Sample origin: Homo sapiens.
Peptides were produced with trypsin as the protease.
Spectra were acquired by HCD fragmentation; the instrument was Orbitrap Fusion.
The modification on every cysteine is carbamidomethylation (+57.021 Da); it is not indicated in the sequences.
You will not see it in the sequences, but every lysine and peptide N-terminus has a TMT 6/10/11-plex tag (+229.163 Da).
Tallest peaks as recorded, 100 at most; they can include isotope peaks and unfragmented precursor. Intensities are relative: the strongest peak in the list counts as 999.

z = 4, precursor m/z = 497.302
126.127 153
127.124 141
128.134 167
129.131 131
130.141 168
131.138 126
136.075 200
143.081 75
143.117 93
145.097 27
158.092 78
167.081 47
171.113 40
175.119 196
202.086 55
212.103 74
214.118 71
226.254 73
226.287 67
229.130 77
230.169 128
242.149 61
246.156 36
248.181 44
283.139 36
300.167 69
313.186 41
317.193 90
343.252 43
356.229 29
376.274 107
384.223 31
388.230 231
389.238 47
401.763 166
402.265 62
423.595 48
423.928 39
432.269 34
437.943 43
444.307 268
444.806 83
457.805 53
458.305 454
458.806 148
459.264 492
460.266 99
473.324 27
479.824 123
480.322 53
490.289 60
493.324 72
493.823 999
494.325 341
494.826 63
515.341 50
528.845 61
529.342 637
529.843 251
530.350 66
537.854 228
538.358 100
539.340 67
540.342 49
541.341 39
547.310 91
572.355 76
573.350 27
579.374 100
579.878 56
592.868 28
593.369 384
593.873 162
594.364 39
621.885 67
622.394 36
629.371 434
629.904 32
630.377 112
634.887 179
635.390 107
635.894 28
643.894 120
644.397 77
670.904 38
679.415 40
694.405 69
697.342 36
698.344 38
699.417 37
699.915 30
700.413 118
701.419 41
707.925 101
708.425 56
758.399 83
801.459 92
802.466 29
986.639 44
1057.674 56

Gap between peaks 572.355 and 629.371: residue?
That is a gap of 57.016, so it matches glycine (G) (residue mass 57.021).

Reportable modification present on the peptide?
Nope.

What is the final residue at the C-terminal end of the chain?
R (arginine).

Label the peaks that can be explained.
mz,ion
175.119,y1 +R
246.156,y2 +A
317.193,y3 +A
388.230,y4 +A
459.264,y5 +A
572.355,y6 +I
629.371,y7 +G
700.413,y8 +A
801.459,y9 +T
401.763,b4 2+
458.305,b5 2+ +I
986.639,b6 +A
493.823,b6 2+
1057.674,b7 +A
529.342,b7 2+
593.369,b8 2+ +Q
643.894,b9 2+ +T
679.415,b10 2+ +A
707.925,b11 2+ +G
158.092,y1-NH3
229.130,y2-NH3
300.167,y3-NH3
634.887,b9-H2O 2+
670.904,b10-NH3 2+
699.417,b11-NH3 2+
143.081,int AA
143.117,int GI-CO
171.113,int GI
214.118,int AAA
242.149,int GIA
313.186,int GIAA
384.223,int IAAQ
230.169,tag ion
126.127,reporter
127.124,reporter
128.134,reporter
129.131,reporter
130.141,reporter
131.138,reporter
402.265,b4 2+ 13C
458.806,b5 2+ 13C
460.266,y5 13C
494.325,b6 2+ 13C
494.826,b6 2+ 13C2
529.843,b7 2+ 13C
530.350,b7 2+ 13C2
593.873,b8 2+ 13C
630.377,y7 13C
635.390,b9-H2O 2+ 13C
635.894,b9-H2O 2+ 13C2
644.397,b9 2+ 13C
699.915,b11-NH3 2+ 13C
701.419,y8 13C
708.425,b11 2+ 13C
802.466,y9 13C

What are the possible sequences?
KGTGIAAQTAGIAAAAR (0.99)